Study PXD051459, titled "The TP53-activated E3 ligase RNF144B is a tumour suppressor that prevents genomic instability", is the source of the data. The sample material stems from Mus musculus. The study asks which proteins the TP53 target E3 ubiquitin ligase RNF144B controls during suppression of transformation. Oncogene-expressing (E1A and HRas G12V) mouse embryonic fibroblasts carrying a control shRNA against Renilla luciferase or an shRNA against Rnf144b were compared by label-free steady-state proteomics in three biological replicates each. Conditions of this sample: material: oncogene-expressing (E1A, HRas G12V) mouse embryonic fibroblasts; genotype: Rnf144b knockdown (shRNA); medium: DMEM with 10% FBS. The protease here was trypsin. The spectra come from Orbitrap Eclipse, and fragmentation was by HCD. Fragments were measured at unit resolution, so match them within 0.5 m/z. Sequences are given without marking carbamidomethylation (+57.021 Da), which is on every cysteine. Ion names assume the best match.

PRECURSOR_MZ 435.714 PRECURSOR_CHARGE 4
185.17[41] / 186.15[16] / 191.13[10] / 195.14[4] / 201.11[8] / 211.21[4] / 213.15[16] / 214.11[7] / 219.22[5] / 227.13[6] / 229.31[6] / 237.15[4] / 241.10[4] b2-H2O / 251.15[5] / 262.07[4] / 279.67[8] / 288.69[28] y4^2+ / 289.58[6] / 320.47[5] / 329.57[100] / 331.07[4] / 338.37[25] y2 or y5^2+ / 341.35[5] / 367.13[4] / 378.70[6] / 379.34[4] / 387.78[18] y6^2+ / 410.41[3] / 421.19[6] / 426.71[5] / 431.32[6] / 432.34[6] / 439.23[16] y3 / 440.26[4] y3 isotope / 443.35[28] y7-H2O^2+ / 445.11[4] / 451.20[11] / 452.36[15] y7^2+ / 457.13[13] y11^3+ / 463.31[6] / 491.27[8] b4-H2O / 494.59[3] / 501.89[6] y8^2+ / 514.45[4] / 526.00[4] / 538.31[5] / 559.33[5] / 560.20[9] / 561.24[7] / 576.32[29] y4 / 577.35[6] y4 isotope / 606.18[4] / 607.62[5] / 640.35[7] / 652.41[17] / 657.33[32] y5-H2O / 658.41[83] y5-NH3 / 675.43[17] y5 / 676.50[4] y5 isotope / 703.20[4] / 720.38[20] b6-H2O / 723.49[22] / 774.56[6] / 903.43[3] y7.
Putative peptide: EEIHNN[Deamidated]VEVVHTYR (weak, 50%); EEIHN[Deamidated]NVEVVHTYR (weak, 50%)
The fragments leave the site open.
From protein: Protein NDRG1 (Ndrg1, Q62433)
Position in protein: 199-212
Taxon: Mus musculus
Measured neutral mass: 1738.827 Da